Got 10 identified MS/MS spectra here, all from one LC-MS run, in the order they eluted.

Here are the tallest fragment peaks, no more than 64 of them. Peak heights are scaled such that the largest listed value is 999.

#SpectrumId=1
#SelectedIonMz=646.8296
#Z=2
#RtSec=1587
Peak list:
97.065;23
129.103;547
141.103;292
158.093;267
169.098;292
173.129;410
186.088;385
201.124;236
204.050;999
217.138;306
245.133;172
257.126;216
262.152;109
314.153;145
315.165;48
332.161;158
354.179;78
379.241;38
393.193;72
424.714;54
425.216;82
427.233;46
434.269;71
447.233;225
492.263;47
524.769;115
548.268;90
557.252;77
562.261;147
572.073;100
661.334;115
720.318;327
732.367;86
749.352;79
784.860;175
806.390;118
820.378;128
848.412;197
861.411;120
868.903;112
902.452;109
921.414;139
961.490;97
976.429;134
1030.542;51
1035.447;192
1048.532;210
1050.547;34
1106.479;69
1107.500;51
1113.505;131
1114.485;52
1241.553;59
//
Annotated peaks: [(129.103, "y1-18"), (201.124, "y2-17"), (217.138, "a2"), (245.133, "b2"), (314.153, "b3-18"), (315.165, "y3-17"), (332.161, "b3"), (424.714, "y8^2+"), (524.769, "y10^2+"), (548.268, "y5"), (720.318, "y7"), (848.412, "y8"), (961.490, "y9"), (1048.532, "y10")]
Shortlist:
  LMSLKGDSENAK | 0.90

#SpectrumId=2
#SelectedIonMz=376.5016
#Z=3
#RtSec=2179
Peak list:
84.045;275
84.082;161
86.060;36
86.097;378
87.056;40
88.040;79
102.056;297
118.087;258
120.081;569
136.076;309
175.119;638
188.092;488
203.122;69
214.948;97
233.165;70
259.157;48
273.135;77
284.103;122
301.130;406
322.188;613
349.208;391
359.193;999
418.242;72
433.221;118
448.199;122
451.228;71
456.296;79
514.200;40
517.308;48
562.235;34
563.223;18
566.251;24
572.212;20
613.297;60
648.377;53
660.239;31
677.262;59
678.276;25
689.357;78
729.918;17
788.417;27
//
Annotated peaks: [(84.045, "imm(E-18)"), (87.056, "imm(N)"), (88.040, "imm(D)"), (102.056, "imm(E)"), (120.081, "imm(F)"), (136.076, "imm(Y)"), (175.119, "y1"), (273.135, "a2"), (301.130, "b2"), (322.188, "y2"), (433.221, "y3-18"), (448.199, "b3"), (451.228, "y3"), (562.235, "b4"), (566.251, "y4"), (660.239, "b5-17"), (677.262, "b5")]
Shortlist:
  YHFNDEFR | 0.99

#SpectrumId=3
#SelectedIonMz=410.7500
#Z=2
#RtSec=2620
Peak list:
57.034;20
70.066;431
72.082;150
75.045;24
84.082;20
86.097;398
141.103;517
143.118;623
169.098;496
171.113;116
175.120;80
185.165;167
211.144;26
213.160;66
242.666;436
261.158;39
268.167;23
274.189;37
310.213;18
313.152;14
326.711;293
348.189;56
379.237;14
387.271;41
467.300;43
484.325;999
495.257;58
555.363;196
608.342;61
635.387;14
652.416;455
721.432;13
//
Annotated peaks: [(72.082, "imm(V)"), (84.082, "imm(K-17)"), (86.097, "imm(L/I)"), (185.165, "a2"), (213.160, "b2"), (261.158, "y2"), (348.189, "y3"), (495.257, "y4"), (608.342, "y5"), (721.432, "y6")]
Shortlist:
  VLIFSNK | 0.99

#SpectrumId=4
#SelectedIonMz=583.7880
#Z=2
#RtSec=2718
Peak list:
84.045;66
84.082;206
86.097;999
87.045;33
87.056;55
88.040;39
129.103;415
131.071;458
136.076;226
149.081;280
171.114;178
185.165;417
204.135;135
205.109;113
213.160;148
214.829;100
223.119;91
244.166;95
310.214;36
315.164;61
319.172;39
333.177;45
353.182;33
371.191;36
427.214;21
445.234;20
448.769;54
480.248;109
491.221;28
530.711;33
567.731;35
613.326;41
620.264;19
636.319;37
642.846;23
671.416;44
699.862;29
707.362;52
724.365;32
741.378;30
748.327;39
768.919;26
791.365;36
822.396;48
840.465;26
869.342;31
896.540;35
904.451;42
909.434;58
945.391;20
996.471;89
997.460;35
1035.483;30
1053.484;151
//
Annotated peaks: [(84.045, "imm(E-18)"), (84.082, "imm(K-17)"), (86.097, "imm(L/I)"), (87.056, "imm(N)"), (88.040, "imm(D)"), (129.103, "y1-18"), (171.114, "b2"), (204.135, "y2"), (315.164, "y3-18"), (333.177, "y3"), (480.248, "y4"), (707.362, "y6"), (822.396, "y7"), (909.434, "y8"), (996.471, "y9"), (1035.483, "y10-18"), (1053.484, "y10")]
Shortlist:
  LGSSDNLFEGK | 0.99

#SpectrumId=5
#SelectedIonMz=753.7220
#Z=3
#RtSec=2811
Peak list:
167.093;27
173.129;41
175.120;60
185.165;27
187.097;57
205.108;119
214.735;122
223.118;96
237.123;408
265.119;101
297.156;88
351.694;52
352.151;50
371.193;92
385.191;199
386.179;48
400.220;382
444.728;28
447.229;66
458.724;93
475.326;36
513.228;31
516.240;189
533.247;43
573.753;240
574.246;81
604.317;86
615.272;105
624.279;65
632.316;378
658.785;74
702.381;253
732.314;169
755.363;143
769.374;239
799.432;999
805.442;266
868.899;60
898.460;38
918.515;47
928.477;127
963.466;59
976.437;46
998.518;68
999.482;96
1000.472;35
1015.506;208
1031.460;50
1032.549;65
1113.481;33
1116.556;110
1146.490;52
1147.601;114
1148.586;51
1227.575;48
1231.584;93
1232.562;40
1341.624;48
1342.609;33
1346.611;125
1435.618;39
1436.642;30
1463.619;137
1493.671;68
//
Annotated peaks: [(237.123, "a2"), (265.119, "b2"), (352.151, "b3"), (447.229, "b4-18"), (475.326, "y4"), (805.442, "y7"), (918.515, "y8"), (999.482, "b8"), (1147.601, "y10"), (1227.575, "b10"), (1341.624, "b11")]
Shortlist:
  TYSIKYNEIDNISNESIKK | 0.90
Likely interfering peptide: NRDFVHFDDTSEPPTETVR (3+, m/z 754.69): y1 175.120, b3 386.179, b4 533.247, b5 632.316, y6 702.381, b6 769.374, y7 799.432, y8 928.477, y9 1015.506, y10 1116.556, b9 1146.490, y11 1231.584, y12 1346.611, b12 1463.619, y13 1493.671

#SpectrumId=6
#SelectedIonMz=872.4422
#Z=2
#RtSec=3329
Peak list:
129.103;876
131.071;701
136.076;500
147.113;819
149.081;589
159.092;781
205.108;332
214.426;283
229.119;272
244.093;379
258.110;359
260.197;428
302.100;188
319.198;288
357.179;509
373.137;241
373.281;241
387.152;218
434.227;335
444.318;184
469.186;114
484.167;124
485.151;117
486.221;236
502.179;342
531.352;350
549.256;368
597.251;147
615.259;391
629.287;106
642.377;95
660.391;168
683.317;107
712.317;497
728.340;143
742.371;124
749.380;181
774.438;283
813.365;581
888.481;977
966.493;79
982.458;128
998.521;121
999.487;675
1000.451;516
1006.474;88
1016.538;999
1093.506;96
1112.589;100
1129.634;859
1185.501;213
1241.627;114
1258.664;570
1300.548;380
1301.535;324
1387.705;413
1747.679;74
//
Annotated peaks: [(129.103, "y1-18"), (147.113, "y1"), (229.119, "b2"), (244.093, "DQ internal"), (258.110, "QE internal"), (260.197, "y2"), (357.179, "b3"), (373.137, "DQE internal"), (373.281, "y3"), (387.152, "QEE internal"), (444.318, "y4"), (469.186, "b4-17"), (486.221, "b4"), (502.179, "DQEE internal"), (531.352, "y5"), (597.251, "b5-18"), (615.259, "b5"), (642.377, "y6-18"), (660.391, "y6"), (728.340, "b6"), (749.380, "y13-18^2+"), (774.438, "y7"), (888.481, "y8"), (998.521, "y9-18"), (1016.538, "y9"), (1112.589, "y10-17"), (1129.634, "y10"), (1241.627, "y11-17"), (1258.664, "y11"), (1300.548, "b11"), (1387.705, "y12")]
Shortlist:
  IDQEELQNNESALIK | 0.99

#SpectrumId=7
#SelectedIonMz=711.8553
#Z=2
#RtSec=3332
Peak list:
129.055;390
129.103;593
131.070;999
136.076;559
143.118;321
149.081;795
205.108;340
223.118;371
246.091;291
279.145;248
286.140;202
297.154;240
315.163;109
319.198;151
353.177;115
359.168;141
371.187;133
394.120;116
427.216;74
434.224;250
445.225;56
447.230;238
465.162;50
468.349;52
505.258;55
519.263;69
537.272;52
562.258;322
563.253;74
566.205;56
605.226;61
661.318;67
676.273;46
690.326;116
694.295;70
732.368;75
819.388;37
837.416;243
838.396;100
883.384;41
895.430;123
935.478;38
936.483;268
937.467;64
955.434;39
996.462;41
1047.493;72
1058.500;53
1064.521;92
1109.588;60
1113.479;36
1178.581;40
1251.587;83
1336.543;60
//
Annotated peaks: [(129.103, "y1-18"), (246.091, "b2"), (359.168, "b3"), (505.258, "y5"), (819.388, "y8-18"), (837.416, "y8"), (936.483, "y9"), (1047.493, "y10-17"), (1058.500, "b10-18"), (1064.521, "y10")]
Shortlist:
  MNLQVFGQTGEAK | 0.90

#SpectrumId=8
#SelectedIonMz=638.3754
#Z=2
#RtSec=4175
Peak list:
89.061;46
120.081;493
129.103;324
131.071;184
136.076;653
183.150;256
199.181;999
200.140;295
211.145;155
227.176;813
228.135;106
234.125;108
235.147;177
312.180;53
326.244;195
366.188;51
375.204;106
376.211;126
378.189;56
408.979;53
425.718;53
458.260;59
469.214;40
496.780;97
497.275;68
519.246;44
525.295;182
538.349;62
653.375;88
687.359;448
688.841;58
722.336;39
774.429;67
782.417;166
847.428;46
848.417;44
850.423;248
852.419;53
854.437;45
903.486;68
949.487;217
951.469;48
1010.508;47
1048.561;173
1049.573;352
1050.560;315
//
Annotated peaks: [(199.181, "a2"), (227.176, "b2"), (312.180, "y2"), (496.780, "y8^2+"), (525.295, "y9^2+"), (538.349, "y4"), (653.375, "y5"), (782.417, "y6"), (1049.573, "y9")]
Shortlist:
  LLGPIEDILHR | 0.99

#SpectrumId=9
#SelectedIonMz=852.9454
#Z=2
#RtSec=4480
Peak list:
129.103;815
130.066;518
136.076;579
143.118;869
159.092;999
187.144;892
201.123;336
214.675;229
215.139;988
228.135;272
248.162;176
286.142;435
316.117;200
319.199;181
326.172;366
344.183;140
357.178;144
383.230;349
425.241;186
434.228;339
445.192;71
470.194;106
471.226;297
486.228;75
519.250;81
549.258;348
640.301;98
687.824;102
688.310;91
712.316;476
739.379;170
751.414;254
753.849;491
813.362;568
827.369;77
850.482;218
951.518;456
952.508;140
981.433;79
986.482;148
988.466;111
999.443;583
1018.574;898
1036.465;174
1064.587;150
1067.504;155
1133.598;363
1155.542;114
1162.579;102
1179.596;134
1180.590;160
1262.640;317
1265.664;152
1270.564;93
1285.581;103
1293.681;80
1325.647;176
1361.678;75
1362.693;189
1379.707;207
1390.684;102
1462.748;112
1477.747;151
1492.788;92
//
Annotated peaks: [(215.139, "a2"), (326.172, "b3-18"), (344.183, "b3"), (425.241, "b4-18"), (445.192, "TVED internal"), (751.414, "y6"), (850.482, "y7"), (1018.574, "y9"), (1133.598, "y10"), (1262.640, "y11"), (1462.748, "y13")]
Shortlist:
  EITVEDPAVSFTQLR | 0.99

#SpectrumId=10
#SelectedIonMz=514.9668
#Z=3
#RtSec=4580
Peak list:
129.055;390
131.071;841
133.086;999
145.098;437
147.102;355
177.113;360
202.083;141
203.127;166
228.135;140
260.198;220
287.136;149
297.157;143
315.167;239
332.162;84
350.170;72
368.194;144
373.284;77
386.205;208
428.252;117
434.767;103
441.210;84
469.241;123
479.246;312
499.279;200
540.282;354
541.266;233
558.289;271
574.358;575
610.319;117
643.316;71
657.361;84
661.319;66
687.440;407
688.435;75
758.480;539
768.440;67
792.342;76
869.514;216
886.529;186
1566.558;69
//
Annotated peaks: [(145.098, "a2"), (202.083, "SN internal"), (228.135, "VQ internal"), (260.198, "y2"), (287.136, "b3"), (297.157, "NVT-18 internal"), (315.167, "NVT internal"), (368.194, "b4-18"), (373.284, "y3"), (386.205, "b4"), (428.252, "ISNI internal"), (434.767, "y8-18^2+"), (469.241, "b5-18"), (540.282, "b6-18"), (541.266, "b6-17"), (558.289, "b6"), (574.358, "y5"), (657.361, "b7"), (687.440, "y6"), (758.480, "y7"), (869.514, "y8-17"), (886.529, "y8")]
Shortlist:
  TANVTAVQAISNILK | 0.99

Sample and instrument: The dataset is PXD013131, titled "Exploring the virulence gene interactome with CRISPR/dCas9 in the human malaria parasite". The biological material was derived from Plasmodium falciparum 3D7. Experimental condition: strain: 3D7. The peptides come from proteins digested with trypsin. Instrument: Q Exactive HF-X (fragmentation by HCD).